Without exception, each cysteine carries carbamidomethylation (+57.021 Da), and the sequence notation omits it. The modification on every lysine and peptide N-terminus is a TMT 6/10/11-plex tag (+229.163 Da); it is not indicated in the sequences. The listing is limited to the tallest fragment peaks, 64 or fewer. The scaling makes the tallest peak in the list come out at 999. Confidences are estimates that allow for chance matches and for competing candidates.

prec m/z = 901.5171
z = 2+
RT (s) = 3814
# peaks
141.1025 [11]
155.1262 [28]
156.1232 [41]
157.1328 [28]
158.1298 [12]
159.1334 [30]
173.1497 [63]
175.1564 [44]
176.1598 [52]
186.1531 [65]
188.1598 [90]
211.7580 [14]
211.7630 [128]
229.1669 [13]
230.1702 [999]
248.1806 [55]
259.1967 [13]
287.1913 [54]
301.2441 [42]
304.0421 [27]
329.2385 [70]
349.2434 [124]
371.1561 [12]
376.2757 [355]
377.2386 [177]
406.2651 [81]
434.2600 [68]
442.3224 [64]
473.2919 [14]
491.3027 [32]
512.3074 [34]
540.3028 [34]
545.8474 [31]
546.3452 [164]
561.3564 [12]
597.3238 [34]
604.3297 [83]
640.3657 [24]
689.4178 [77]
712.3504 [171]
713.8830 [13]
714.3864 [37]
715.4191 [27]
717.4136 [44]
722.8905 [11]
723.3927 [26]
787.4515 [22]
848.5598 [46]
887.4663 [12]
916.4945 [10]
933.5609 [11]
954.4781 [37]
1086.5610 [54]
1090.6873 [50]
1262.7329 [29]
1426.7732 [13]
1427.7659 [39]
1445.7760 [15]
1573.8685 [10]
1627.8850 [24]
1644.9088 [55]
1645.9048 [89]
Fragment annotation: 376.2757 (y1+ +K) | 491.3027 (y2+ +D) | 848.5598 (y3+ +K) | 1090.6873 (y5+ +LE) | 545.8474 (y5++) | 1262.7329 (y7+ +GD) | 377.2386 (b1+ +F) | 540.3028 (b2+ +Y) | 597.3238 (b3+ +G) | 712.3504 (b4+ +D) | 954.4781 (b6+ +LE) | 1426.7732 (b8+ +KD) | 713.8830 (b8++) | 473.2919 (y2-H2O+) | 349.2434 (a1+) | 512.3074 (a2+) | 715.4191 (internal DLEK) | 230.1702 (whole tag)
Candidate: FYGDLEKDK (near certain, 99%)
Modified residues: only the fixed ones
Formula: C75[13C]12H135N14[15N]3O23
Monoisotopic mass: 1801.0230 Da
Mass error: -1.9 ppm
Intensity explained: 54%
Bonds covered: 7 of 8
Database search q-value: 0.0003
Precursor neutral mass: 1801.020 Da
Stretches of unproven order: L5-E6

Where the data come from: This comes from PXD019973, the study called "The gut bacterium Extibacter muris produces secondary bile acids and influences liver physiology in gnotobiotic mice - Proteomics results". The origin of the sample is Mus musculus. Recorded for this sample: material: liver. Proteins were digested with trypsin. Instrument: Q Exactive HF.